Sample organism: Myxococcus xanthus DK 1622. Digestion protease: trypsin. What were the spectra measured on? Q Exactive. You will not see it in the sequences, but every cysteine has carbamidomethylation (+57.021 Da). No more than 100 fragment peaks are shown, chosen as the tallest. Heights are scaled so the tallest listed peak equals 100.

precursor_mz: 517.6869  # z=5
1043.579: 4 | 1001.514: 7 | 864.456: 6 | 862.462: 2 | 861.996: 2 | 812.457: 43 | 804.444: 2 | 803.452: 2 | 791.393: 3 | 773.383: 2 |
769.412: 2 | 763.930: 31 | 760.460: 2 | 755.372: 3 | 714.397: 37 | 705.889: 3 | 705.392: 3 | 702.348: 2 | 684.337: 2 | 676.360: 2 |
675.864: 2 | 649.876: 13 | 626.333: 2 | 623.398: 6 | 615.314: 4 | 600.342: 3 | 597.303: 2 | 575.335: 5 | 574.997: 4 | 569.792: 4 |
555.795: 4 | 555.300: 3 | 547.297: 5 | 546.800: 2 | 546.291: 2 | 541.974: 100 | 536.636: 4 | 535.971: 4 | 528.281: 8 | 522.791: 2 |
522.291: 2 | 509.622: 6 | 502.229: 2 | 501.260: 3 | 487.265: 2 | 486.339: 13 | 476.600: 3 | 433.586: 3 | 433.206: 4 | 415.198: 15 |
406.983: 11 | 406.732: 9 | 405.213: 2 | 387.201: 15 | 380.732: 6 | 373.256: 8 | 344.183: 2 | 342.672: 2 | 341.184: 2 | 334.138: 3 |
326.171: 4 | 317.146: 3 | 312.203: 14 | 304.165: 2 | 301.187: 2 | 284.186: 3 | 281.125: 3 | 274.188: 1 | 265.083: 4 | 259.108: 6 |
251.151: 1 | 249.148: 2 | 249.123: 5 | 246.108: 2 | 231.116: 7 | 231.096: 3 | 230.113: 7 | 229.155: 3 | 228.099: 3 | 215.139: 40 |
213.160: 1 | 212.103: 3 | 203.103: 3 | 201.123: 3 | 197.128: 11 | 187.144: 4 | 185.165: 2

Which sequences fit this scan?
EFGVLSSAAVPVEVRPGEHHLVVR, 0.99

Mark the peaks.
541.97 is y14+++, 812.46 is y14++, 714.40 is y12++, 763.93 is y13++, 415.20 is b4-H2O+, 312.20 is y5++, 649.88 is y11++, 486.34 is y4+, 197.13 is int(VP), 528.28 is b5-H2O+, 373.26 is y3+, 230.11 is int(SAA), 509.62 is y13+++, 380.73 is y6++, 623.40 is y5+, 259.11 is b2-H2O+, 249.12 is a2+, 575.34 is y15+++ 13C, 433.21 is b4+, 575.00 is y15+++, 326.17 is int(PVE), 615.31 is b6-H2O+, 1043.58 is y9+, 201.12 is int(LS), 476.60 is y12+++, 317.15 is int(SSAA), 334.14 is b3+, 705.89 is y12-NH3++, 433.59 is y11+++, 228.10 is int(SSA-H2O), 600.34 is y10++, 705.39 is y12-H2O++, 212.10 is int(SAA-H2O), 791.39 is b8+, 405.21 is a4+, 522.79 is y9++ 13C, 246.11 is int(SSA), 185.17 is int(VL-CO), 522.29 is y9++, 862.00 is y15++, 760.46 is y6+, 546.29 is b5+, 773.38 is b8-H2O+, 702.35 is b7-H2O+, 304.17 is int(FGV), 803.45 is y14-H2O++, 251.15 is int(HL), 213.16 is int(VL), 274.19 is y2+

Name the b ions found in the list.
b3, b4, b5 and b8.

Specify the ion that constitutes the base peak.
You are looking at y14+++ at m/z 541.974, which corresponds to the last 14 residues (PVEVRPGEHHLVVR), charge 3+.

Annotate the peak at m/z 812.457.
The peak at m/z 812.457 comes from y14++, that is, the last 14 residues (PVEVRPGEHHLVVR), charge 2+.